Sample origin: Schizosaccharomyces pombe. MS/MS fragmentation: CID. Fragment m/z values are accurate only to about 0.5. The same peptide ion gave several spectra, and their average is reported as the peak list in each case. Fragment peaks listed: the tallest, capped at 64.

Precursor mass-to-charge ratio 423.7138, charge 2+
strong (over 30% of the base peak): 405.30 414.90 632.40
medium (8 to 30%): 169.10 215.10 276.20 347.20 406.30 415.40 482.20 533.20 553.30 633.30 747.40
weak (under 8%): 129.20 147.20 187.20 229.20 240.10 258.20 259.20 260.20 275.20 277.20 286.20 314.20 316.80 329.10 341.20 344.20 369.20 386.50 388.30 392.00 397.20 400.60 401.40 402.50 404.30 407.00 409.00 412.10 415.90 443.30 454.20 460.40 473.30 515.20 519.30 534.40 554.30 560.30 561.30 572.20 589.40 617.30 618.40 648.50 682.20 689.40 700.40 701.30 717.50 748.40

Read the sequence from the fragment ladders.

At charge 2+, a precursor m/z of 423.7138 gives a neutral mass of 845.413 Da.

From the C-terminus, the y series, with water plus one proton (19.018) as its origin:
y1 147.20: +128.18 = K/Q
y2 275.20: +128.00 = K/Q
y3 404.30: +129.10 = E
y4 533.20: +128.90 = E
y5 632.40: +99.20 = V
y6 747.40: +115.00 = D
The whole peptide (MH+) lies 99.02 above the last y ion, matching V

b ions, from the N-terminus, starting at a proton (1.007):
b2 215.10: +214.09 = a gap, perhaps D + V, or L/I + T
b3 314.20: +99.10 = V
b4 443.30: +129.10 = E
b5 572.20: +128.90 = E
b6 700.40: +128.20 = K/Q
From the final b ion to the whole peptide (MH+ minus water): 128.01 = K/Q

Matched to VDVEEQK, 845.413 Da calc. These steps cannot tell K from Q.

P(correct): 99%
Labelled peaks:
mz,ion
632.40,y5
414.90,prec-H2O²⁺
533.20,y4
215.10,b2
747.40,y6
633.30,y5 iso1
187.20,a2
404.30,y3
314.20,b3
275.20,y2
748.40,y6 iso1
147.20,y1
700.40,b6
572.20,b5
286.20,a3
443.30,b4